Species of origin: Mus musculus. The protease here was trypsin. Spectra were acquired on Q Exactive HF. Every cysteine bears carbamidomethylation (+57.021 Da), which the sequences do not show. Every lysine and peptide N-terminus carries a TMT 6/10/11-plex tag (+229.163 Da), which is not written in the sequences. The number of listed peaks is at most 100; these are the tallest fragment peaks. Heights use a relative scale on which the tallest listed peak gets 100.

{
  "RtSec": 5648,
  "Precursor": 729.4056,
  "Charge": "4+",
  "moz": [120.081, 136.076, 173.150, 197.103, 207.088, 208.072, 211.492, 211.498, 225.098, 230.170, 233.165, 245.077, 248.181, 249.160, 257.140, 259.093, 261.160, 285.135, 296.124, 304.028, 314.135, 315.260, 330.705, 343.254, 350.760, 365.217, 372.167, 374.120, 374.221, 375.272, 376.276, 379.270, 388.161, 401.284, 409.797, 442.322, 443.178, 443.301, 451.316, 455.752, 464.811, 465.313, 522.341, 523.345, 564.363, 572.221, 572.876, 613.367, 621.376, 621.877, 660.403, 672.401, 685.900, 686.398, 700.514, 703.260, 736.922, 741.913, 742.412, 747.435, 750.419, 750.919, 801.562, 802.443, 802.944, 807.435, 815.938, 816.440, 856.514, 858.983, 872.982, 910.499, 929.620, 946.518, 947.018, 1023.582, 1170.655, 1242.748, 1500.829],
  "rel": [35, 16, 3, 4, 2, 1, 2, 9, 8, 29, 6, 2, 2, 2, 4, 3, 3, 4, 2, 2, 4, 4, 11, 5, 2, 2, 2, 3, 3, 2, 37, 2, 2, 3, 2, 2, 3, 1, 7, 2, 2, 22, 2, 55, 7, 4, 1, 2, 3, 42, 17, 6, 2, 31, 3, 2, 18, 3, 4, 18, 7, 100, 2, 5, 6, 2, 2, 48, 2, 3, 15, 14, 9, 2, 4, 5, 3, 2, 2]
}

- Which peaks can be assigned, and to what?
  {"750.92": "b9(2+)", "523.35": "y2", "816.44": "b10(2+)", "621.88": "b7(2+)", "376.28": "y1", "120.08": "imm F", "686.40": "b8(2+)", "230.17": "tag ion", "465.31": "b4(2+)", "747.44": "y4", "660.40": "y3", "136.08": "imm Y", "872.98": "b11(2+)", "910.50": "y5", "330.71": "y3(2+)", "929.62": "b4", "225.10": "internal-SH", "564.36": "b6(2+)", "233.17": "internal-LF-CO", "343.25": "b1", "1023.58": "y6", "572.22": "internal-PTDEE", "285.14": "internal-HF", "314.14": "internal-PTD", "197.10": "internal-SH-CO", "742.41": "b9-NH3(2+)", "315.26": "a1", "257.14": "internal-HF-CO", "947.02": "b12(2+) isotope", "443.18": "internal-PTDE", "374.22": "y4(2+)", "259.09": "internal-EE", "1170.66": "y7", "261.16": "internal-LF", "700.51": "b2", "401.28": "b3(2+)", "741.91": "b9-H2O(2+)", "374.12": "internal-DEE", "455.75": "y5(2+)", "807.44": "b10-H2O(2+)", "350.76": "b2(2+)", "801.56": "b3", "1500.83": "b9", "703.26": "internal-PTDEEM", "388.16": "internal-YSH", "245.08": "internal-DE", "613.37": "b7-NH3(2+)", "207.09": "internal-SH-H2O", "1242.75": "b7", "372.17": "internal-SHF", "946.52": "b12(2+)", "365.22": "y4-H2O(2+)", "296.12": "internal-PTD-H2O"}

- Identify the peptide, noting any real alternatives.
  - LKTQPTDEEMLFIYSHFK (almost certain, 99%)

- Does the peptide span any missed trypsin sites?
  Yes: after K2 (1 in all).

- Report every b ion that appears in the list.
  b1, b2, b3, b4, b6, b7, b8, b9, b10, b11 and b12.